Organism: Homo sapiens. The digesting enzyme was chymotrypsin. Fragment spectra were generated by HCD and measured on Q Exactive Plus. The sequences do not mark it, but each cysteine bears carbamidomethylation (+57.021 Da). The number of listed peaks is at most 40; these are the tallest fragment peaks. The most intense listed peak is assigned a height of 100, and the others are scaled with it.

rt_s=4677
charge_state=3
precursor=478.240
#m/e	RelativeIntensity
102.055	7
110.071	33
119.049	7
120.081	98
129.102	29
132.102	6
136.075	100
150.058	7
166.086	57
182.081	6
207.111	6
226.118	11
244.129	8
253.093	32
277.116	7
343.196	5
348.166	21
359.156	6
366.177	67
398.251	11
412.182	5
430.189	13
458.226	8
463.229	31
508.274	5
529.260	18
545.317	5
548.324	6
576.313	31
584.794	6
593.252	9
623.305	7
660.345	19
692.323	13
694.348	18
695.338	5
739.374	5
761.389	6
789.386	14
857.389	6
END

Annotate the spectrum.
  166.09 y1 +F
  508.27 y4 +KDV
  623.31 y5 +D
  694.35 y6 +A
  253.09 b2 +HD
  366.18 b3 +I
  463.23 b4 +P
  576.31 b5 +I
  739.37 b6 +Y
  348.17 b3-H2O
  244.13 int DK
  343.20 int KDV
  359.16 int DKD
  430.19 int ADKD
  458.23 int DKDV
  110.07 immonium H
  120.08 immonium F
  136.08 immonium Y

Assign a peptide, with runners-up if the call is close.
HDIPIYADKDVF, near certain, 99%